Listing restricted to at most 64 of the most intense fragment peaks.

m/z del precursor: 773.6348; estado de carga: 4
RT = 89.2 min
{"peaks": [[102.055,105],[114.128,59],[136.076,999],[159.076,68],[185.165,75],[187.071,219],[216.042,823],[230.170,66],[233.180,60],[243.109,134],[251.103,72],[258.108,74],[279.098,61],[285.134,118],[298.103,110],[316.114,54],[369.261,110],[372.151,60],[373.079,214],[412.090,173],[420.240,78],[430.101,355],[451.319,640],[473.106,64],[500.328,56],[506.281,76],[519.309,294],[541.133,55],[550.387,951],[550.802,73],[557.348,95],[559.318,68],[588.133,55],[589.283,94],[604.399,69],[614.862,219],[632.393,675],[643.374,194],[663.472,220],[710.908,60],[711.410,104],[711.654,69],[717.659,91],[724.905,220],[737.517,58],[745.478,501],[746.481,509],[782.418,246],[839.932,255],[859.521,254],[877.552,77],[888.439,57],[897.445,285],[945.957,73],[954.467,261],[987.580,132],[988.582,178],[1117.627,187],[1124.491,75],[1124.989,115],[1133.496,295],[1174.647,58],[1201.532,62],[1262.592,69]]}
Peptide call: (tmtpro)-K(tmtpro)VYNDGYDDDNY(ph)DYIVK(tmtpro) (favoured, 80%); alternatively (tmtpro)-K(tmtpro)VYNDGYDDDNYDY(ph)IVK(tmtpro) (outside chance, 15%)
These differ only in where the modification sits.
From protein: Dual specificity tyrosine-phosphorylation-regulated kinase 1A (DYRK1A, Q13627); Protein's organism: Homo sapiens; Precursor neutral mass: 3090.510 Da
Annotated peaks, taking the likeliest candidate: 136.08 (imm(Y)) | 216.04 (imm(Y(ph))) | 251.10 (int(YD-CO)) | 279.10 (int(YD)) | 369.26 (b1²⁺) | 451.32 (y1) | 473.11 (int(DNY(ph))) | 500.33 (b3²⁺) | 550.39 (y2) | 557.35 (b4²⁺) | 588.13 (int(DDNY(ph))) | 614.86 (b5²⁺) | 643.37 (b6²⁺) | 663.47 (y3) | 724.91 (b7²⁺) | 737.52 (b1) | 782.42 (b8²⁺) | 839.93 (b9²⁺) | 888.44 (b10-H2O²⁺) | 897.45 (b10²⁺) | 945.96 (b11-NH3²⁺) | 954.47 (b11²⁺) | 1124.49 (b13-H2O²⁺) | 1124.99 (b13-NH3²⁺) | 1133.50 (b13²⁺)

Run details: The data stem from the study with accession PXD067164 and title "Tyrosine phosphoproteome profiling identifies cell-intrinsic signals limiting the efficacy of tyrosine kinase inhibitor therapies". The material is from Homo sapiens. Recorded for this sample: material: cultured cancer cells; medium: RPMI-1640 with 10% FBS; extract: phosphotyrosine peptide immunoprecipitation then Fe-NTA enrichment. The protease here was trypsin. Peptides were fragmented with HCD and the spectra were recorded on Orbitrap Exploris 480.